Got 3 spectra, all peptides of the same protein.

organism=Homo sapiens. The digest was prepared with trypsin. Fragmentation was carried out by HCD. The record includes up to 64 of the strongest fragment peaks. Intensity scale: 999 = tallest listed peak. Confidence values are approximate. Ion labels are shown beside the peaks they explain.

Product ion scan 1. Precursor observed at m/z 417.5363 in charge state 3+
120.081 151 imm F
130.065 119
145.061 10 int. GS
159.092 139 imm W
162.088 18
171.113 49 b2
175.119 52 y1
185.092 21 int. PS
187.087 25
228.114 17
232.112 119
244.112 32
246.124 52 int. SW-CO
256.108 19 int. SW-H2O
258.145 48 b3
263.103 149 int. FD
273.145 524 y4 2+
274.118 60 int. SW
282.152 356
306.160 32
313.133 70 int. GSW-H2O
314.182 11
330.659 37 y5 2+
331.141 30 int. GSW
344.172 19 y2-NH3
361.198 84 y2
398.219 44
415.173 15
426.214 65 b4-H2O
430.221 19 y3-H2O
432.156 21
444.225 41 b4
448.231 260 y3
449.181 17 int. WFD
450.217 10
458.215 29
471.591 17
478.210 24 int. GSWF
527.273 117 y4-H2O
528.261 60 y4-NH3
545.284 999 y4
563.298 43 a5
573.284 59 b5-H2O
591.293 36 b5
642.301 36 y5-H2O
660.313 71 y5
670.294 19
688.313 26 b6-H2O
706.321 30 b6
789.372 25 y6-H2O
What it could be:
#1 LGSWFDPSWR - high

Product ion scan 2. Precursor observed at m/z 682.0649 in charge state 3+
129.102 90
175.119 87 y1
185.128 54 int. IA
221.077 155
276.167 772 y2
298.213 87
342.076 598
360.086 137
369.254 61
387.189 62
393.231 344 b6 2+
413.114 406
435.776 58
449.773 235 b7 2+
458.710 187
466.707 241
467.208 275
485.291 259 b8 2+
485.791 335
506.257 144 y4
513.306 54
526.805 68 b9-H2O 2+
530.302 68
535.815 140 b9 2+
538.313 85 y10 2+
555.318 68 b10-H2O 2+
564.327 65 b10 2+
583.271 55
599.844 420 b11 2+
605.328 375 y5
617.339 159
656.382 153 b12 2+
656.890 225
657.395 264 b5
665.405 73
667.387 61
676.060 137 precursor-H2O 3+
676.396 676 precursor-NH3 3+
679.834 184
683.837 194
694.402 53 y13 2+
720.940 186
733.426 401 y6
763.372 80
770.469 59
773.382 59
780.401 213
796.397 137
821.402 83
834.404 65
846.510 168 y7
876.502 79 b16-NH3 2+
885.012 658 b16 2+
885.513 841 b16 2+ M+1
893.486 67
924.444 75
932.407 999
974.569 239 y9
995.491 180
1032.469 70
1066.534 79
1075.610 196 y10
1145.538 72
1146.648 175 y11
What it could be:
#1 RLHHIQIATGAIKVTETR - high

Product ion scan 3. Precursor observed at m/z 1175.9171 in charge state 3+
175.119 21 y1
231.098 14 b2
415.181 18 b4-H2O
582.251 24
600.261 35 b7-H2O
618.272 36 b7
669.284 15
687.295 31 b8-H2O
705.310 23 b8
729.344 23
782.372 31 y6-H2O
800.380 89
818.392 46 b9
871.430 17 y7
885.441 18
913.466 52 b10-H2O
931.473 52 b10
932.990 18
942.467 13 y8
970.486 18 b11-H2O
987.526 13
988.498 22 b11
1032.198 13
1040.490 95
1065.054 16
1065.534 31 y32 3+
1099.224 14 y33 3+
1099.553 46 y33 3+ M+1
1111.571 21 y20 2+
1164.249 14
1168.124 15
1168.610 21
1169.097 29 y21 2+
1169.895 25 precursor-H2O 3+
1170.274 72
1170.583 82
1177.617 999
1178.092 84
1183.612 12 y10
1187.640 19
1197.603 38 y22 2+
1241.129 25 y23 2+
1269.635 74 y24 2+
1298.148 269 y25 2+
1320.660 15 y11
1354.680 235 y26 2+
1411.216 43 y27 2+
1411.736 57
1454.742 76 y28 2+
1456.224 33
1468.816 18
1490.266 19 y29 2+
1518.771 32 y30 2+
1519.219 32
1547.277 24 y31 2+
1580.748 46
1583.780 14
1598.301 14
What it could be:
#1 TETTGGASIIGGSGN[Deamidated]STAVSLETLHQLAASYFIDR - high

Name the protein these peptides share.
BMP/retinoic acid-inducible neural-specific protein 2 (BRINP2, Q9C0B6).

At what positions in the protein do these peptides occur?
TETTGGASIIGGSGNSTAVSLETLHQLAASYFIDR (171-205), RLHHIQIATGAIKVTETR (211-228), LGSWFDPSWR (538-547).

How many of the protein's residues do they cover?
63 of 783 amino acid residues (8%).